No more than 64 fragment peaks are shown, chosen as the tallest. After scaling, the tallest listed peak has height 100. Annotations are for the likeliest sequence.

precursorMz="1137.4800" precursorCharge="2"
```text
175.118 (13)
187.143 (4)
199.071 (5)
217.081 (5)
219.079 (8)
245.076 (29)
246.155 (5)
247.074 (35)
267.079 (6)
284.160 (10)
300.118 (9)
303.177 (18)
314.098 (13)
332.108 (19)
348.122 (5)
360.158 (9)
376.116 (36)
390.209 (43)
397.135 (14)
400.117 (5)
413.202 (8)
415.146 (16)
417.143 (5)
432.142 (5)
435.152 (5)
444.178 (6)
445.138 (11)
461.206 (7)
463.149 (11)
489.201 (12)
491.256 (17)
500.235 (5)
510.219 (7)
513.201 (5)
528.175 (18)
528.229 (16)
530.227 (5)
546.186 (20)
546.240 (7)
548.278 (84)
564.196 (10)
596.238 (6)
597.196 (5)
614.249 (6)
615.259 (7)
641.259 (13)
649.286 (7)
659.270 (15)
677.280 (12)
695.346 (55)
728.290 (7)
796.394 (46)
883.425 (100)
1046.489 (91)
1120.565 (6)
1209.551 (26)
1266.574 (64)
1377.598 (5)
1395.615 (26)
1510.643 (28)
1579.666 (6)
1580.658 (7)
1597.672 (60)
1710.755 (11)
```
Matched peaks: y1 (175.118) | y2 (246.155) | y3 (303.177) | y4 (390.209) | y5 (491.256) | y6 (548.278) | y7 (695.346) | y8 (796.394) | y9 (883.425) | y10 (1046.489) | y11 (1209.551) | y12 (1266.574) | y13 (1395.615) | y14 (1510.643) | y15 (1597.672) | y16 (1710.755) | b2 (247.074) | b3 (376.116) | b4 (463.149) | b5 (564.196) | b6 (677.280) | y13-H2O (1377.598) | y15-H2O (1579.666) | y15-NH3 (1580.658) | b4-H2O (445.138) | b5-H2O (546.186) | b6-H2O (659.270) | a2 (219.079) | a3 (348.122) | a4 (435.152) | a6 (649.286) | int ES-H2O (199.071) | int ES (217.081) | int DE (245.076) | int DES-H2O (314.098) | int DES (332.108) | int EGYY (513.201)
ID: MDESTLSDEGYYSTFGTSGAR
Confidence: 99%
Modified residues: none; Formula: C95H140N24O39S; Calculated monoisotopic mass: 2272.9430 Da; Precursor error: +1.1 ppm; Matched intensity: 81%; Bonds covered: 19 of 20; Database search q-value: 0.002; Precursor neutral mass: 2272.945 Da; Order not fixed by the main ion series: M1-D2

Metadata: Conditions of this sample: organism: Aurantiochytrium limacinum; strain: ATCC MYA-1381. Digest: trypsin. Instrument: Orbitrap Fusion Lumos (fragmentation by HCD).